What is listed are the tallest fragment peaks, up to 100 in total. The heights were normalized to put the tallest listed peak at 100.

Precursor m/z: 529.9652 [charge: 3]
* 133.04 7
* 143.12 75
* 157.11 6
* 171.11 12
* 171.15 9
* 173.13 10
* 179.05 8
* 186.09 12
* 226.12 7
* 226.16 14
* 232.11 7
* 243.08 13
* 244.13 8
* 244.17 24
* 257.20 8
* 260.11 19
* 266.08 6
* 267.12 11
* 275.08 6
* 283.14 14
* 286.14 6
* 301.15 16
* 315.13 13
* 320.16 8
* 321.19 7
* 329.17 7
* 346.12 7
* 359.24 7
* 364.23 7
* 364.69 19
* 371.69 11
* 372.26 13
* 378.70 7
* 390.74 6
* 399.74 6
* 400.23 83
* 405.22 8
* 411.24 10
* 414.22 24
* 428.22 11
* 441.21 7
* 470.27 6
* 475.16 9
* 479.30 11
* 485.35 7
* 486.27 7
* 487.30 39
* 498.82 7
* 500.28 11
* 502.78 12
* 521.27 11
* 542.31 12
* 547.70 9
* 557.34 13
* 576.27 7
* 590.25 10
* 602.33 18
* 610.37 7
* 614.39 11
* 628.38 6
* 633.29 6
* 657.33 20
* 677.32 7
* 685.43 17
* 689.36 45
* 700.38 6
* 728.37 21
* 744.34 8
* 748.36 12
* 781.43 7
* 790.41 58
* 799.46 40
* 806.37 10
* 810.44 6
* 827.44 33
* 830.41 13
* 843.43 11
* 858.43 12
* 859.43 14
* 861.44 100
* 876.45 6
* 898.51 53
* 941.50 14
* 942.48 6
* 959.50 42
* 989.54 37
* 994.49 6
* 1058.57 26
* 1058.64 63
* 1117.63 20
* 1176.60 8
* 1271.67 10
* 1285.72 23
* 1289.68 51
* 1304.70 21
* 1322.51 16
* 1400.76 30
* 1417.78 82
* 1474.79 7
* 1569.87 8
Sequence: GIKGDKKATSDQARL (confidence 99%)
Modifications: none
Share of listed intensity explained: 38%
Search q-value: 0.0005
Measured neutral mass: 1586.874 Da
Ion assignments: 359.24 [y3]; 487.30 [y4]; 602.33 [y5]; 689.36 [y6]; 790.41 [y7]; 861.44 [y8]; 989.54 [y9]; 1117.63 [y10]; 1289.68 [y12]; 1417.78 [y13]; 171.11 [b2]; 364.23 [b7++]; 399.74 [b8++]; 470.27 [y4-NH3]; 843.43 [y8-H2O]; 486.27 [y9-H2O++]; 1271.67 [y12-H2O]; 1400.76 [y13-NH3]; 700.38 [y13-H2O++]; 390.74 [b8-H2O++]; 143.12 [a2]; 301.15 [int KGD]; 315.13 [int DQA]

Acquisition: Sample from Caenorhabditis elegans. The sample: strain: syp-4::ha(ie29); gfp::cosa-1(meIs8); genotype: HA-tagged SYP-4, GFP-tagged COSA-1; material: meiotic nuclei from germline; time: young adult (48 hours after L1); medium: peptone-enriched nematode growth medium with E. coli OP50; treatment: bait: anti-HA antibody (SYP-4::HA); extract: anti-HA immunoprecipitation, in-gel digestion. The proteins had been digested by chymotrypsin.